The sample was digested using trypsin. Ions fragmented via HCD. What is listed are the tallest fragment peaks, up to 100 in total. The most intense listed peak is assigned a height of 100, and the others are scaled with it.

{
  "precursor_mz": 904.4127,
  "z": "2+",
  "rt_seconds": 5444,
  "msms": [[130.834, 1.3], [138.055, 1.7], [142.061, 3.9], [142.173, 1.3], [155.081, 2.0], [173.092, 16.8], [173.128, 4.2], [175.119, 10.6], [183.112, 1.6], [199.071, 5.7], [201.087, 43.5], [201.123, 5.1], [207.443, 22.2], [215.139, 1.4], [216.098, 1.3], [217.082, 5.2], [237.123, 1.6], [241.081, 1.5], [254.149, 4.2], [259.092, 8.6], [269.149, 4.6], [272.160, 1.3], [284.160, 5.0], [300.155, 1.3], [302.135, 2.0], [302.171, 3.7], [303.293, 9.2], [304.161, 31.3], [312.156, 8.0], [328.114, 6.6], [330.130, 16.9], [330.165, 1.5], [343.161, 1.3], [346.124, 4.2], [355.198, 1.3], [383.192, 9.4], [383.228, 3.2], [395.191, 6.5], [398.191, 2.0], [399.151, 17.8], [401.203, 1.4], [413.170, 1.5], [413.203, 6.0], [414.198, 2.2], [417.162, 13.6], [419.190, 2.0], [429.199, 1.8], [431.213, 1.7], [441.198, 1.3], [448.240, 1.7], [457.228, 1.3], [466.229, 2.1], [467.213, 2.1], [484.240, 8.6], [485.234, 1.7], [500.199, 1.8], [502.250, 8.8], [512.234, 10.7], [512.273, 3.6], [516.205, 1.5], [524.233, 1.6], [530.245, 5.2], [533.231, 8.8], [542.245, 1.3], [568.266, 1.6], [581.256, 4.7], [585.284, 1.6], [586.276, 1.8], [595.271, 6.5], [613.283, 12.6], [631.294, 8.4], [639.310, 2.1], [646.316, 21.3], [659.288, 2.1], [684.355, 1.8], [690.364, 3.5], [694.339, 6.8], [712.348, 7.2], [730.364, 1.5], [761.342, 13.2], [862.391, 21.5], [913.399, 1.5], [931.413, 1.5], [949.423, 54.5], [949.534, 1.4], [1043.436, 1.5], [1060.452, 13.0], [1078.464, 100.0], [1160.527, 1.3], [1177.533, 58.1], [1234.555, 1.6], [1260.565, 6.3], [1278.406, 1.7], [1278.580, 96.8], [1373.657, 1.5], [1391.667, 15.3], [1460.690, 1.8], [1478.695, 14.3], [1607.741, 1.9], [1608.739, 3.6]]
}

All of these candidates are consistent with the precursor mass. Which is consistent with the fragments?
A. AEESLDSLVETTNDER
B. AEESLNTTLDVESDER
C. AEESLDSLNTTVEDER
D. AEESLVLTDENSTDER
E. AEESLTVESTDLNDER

E

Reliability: 0.99
Peak assignments: 173.092 -> a2; 173.128 -> internal SL-CO; 175.119 -> y1; 183.112 -> internal SL-H2O; 199.071 -> internal ES-H2O; 201.087 -> b2; 201.123 -> internal SL; 215.139 -> internal LT; 217.082 -> internal ES; 241.081 -> internal EE-H2O; 259.092 -> internal EE; 284.160 -> internal SLT-H2O; 302.135 -> a3; 302.171 -> internal SLT; 304.161 -> y2; 312.156 -> internal ESL-H2O; 328.114 -> internal EES-H2O; 330.130 -> b3; 330.165 -> internal ESL; 343.161 -> internal DLN; 346.124 -> internal EES; 399.151 -> b4-H2O; 417.162 -> b4; 419.190 -> y3; 431.213 -> internal ESLT; 502.250 -> a5; 512.234 -> b5-H2O; 516.205 -> y4-NH3; 530.245 -> b5; 533.231 -> y4; 613.283 -> b6-H2O; 631.294 -> b6; 646.316 -> y5; 712.348 -> b7-H2O; 730.364 -> b7; 761.342 -> y6; 862.391 -> y7; 931.413 -> y8-H2O; 949.423 -> y8; 1060.452 -> y9-H2O; 1078.464 -> y9; 1177.533 -> y10; 1260.565 -> y11-H2O; 1278.580 -> y11; 1373.657 -> y12-H2O; 1391.667 -> y12; 1460.690 -> y13-H2O; 1478.695 -> y13; 1607.741 -> y14; 1608.739 -> y14 M+1